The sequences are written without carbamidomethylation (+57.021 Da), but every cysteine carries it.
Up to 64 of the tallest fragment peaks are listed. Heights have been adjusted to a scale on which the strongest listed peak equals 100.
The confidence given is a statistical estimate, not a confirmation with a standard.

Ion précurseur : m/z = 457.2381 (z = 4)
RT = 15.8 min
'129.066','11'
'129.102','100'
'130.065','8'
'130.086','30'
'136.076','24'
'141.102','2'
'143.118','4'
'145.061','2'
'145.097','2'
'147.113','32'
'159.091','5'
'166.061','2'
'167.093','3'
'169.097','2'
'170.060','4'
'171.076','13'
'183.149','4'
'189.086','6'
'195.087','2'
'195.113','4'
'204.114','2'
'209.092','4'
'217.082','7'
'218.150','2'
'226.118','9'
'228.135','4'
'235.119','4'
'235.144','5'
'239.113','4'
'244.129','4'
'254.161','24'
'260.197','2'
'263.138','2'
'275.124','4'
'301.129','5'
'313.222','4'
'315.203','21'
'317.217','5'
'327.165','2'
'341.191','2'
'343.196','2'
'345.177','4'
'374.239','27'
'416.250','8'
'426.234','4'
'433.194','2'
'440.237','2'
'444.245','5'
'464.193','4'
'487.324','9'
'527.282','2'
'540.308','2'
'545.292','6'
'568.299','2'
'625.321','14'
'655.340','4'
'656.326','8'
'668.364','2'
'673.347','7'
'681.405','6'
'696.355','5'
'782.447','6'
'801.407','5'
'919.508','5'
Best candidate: TDKVYYHHTGHIGGIK, 99%
Modifications: none | Formula: C83H124N24O23 | Theoretical neutral mass: 1824.9271 Da | Precursor mass error: -2.1 ppm | Explained intensity: 57% | Backbone bonds with an ion: 11 of 15 | Protein match: Large ribosomal subunit protein uL13 (rplM, P0AA12)
Marked peaks:
147.113 y1
260.197 y2
317.217 y3
374.239 y4
487.324 y5
681.405 y7
782.447 y8
919.508 y9
217.082 b2
345.177 b3
444.245 b4
129.102 y1-H2O
130.086 y1-NH3
327.165 b3-H2O
426.234 b4-H2O
189.086 a2
416.250 a4
228.135 internal IGG
343.196 internal DKV
433.194 internal HHTG
464.193 internal YYH
136.076 imm(Y)

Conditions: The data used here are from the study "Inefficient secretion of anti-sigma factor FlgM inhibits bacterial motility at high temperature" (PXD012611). The sample originates from Escherichia coli. Conditions of this sample: run type: fraction series; material: cells; pool: peptides of all growth temperatures (37°C and 42°C); extract: high pH reversed-phase peptide fraction. The protein sample was treated with trypsin for digestion. Source instrument: Q Exactive.